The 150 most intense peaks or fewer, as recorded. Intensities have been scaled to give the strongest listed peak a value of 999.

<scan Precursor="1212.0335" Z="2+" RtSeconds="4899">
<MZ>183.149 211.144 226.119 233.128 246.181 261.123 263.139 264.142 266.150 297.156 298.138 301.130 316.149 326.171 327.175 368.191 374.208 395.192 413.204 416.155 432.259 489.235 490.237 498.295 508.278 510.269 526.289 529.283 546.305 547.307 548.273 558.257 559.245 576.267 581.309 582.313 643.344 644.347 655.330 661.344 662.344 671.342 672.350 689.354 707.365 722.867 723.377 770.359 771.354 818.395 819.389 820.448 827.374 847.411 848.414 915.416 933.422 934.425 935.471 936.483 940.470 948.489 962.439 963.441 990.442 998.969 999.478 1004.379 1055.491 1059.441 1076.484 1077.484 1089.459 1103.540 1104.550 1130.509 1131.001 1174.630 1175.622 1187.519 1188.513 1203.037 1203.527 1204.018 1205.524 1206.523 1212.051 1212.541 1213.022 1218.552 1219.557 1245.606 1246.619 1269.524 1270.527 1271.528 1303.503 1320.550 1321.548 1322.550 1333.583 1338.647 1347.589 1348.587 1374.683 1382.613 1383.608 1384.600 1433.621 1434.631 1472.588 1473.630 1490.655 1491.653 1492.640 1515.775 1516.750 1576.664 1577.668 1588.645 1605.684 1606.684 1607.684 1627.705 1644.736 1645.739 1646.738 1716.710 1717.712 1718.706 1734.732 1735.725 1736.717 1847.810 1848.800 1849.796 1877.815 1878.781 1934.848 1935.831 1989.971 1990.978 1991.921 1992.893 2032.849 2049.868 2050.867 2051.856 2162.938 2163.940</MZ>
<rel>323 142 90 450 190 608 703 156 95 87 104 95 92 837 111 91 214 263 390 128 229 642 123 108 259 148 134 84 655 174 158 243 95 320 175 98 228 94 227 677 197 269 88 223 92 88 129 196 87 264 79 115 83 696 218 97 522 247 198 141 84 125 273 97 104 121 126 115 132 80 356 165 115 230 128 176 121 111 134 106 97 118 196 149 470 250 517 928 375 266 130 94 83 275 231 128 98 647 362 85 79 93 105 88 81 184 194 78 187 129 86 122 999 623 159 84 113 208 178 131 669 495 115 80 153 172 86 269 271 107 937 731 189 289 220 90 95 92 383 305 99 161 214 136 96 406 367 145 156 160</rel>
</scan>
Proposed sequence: YPIDSIEDGLDENDWDNWVK, 99%
Error: -3.2 ppm
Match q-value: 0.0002
Species: Segatella baroniae
Observed mass: 2422.052 Da
Fragment matches: internal-PI-CO (183.149) | internal-PI (211.144) | a_2 (233.128) | y_2 (246.181) | b_2 (261.123) | internal-IDS-H2O (298.138) | internal-NW (301.130) | internal-IDS (316.149) | internal-PID (326.171) | internal-PID isotope (327.175) | b_3 (374.208) | internal-PIDS (413.204) | internal-NDW (416.155) | y_3 (432.259) | b_4 (489.235) | b_4 isotope (490.237) | internal-PIDSI (526.289) | y_4-NH3 (529.283) | y_4 (546.305) | y_4 isotope (547.307) | a_5 (548.273) | b_5-H2O (558.257) | b_5 (576.267) | internal-PIDSIE (655.330) | b_6-H2O (671.342) | b_6-H2O isotope (672.350) | b_6 (689.354) | b_7 (818.395) | y_6 (847.411) | y_6 isotope (848.414) | b_8-H2O (915.416) | b_8 (933.422) | b_8 isotope (934.425) | y_7 (962.439) | y_7 isotope (963.441) | b_9 (990.442) | y_8 (1076.484) | y_8 isotope (1077.484) | y_19 2+ (1130.509) | y_19 2+ isotope (1131.001) | y_9-H2O (1187.519) | y_9-H2O isotope (1188.513) | precursor-H2O 2+ (1203.037) | precursor-NH3 2+ (1203.527) | y_9 (1205.524) | y_9 isotope (1206.523) | b_11 (1218.552) | b_11 isotope (1219.557) | y_10 (1320.550) | y_10 isotope (1321.548) | y_10 2nd isotope (1322.550) | b_12 (1347.589) | b_12 isotope (1348.587) | y_12-NH3 (1473.630) | y_12 (1490.655) | y_12 isotope (1491.653) | b_14 (1576.664) | b_14 isotope (1577.668) | y_13-NH3 (1588.645) | y_13 (1605.684) | y_13 isotope (1606.684) | y_13 2nd isotope (1607.684) | y_14-H2O (1716.710) | y_14-H2O isotope (1717.712) | y_14-H2O 2nd isotope (1718.706) | y_14 (1734.732) | y_14 isotope (1735.725) | y_14 2nd isotope (1736.717) | y_15 (1847.810) | y_15 isotope (1848.800) | y_15 2nd isotope (1849.796) | y_16 (1934.848) | y_17-NH3 (2032.849) | y_17 (2049.868) | y_17 isotope (2050.867) | y_17 2nd isotope (2051.856) | y_18 (2162.938) | y_18 isotope (2163.940)

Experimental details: The origin of the sample is Segatella baroniae B14. Recorded for this sample: strain: B14; material: cells; medium: M2-B. Digestion: trypsin. Mass spectrometer Q Exactive HF, fragmentation HCD.